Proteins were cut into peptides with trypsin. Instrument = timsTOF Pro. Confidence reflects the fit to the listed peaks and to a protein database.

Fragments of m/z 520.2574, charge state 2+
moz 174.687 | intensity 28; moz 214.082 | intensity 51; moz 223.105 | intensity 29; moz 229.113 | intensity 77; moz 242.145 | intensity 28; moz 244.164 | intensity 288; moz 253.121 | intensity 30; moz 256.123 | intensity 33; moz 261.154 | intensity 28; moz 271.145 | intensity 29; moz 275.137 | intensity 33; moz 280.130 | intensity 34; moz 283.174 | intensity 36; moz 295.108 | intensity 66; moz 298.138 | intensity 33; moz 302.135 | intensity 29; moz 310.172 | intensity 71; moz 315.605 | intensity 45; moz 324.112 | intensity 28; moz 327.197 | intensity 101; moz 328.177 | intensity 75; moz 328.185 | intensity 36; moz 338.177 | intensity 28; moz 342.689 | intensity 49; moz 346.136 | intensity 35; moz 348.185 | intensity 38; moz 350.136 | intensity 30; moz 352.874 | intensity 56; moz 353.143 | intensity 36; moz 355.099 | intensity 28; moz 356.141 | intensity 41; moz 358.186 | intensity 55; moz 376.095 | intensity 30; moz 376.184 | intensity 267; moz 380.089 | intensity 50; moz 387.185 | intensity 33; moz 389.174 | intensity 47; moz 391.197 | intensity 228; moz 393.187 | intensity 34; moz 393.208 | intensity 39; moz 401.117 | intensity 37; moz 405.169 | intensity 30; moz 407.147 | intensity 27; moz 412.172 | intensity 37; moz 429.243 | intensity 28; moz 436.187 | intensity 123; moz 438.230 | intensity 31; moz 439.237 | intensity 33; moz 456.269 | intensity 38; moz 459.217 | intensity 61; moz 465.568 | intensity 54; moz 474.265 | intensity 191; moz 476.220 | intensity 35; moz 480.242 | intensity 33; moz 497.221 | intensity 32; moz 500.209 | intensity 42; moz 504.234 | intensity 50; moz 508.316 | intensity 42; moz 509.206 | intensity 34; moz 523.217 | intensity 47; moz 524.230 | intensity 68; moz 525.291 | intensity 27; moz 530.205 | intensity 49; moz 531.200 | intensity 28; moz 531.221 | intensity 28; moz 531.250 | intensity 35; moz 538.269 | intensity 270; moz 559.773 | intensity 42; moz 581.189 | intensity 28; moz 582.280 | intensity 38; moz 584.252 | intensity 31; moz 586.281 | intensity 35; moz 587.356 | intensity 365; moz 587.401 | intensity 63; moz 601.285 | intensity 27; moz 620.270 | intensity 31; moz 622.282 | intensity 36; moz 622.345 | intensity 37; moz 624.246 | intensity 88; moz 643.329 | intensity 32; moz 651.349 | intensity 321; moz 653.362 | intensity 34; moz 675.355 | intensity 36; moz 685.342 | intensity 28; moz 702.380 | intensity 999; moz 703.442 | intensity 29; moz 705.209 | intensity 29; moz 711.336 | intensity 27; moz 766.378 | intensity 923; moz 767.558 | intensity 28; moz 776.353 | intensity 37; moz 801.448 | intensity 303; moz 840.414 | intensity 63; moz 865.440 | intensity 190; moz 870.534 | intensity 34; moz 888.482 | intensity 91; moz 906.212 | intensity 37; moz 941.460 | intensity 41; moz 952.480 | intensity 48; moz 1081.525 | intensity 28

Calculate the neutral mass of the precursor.
The value is 1038.500 Da, the product of (m/z − 1.00728) and 2.

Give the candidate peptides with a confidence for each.
SSVDLFM(ox)PK (99%)

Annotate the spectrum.
y2 at 244.164, y3 at 391.197, y4 at 538.269, y5 at 651.349, y6 at 766.378, y7 at 865.440, y8 at 952.480, b4 at 389.174, y5-CH4SO at 587.356, y6-CH4SO at 702.380, y7-CH4SO at 801.448, y8-CH4SO at 888.482, internal SVD at 302.135, internal VDL at 328.185, internal DLF at 376.184, internal DLFM(ox) at 523.217

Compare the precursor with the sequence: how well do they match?
The m/z calculates to 520.2601, so the error is -5.1 ppm.

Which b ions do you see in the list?
b4.

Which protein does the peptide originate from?
Alpha-1-antitrypsin homolog (P32759, Cyprinus carpio), residues 261 to 269 (not unique: other genes encoding it, 11).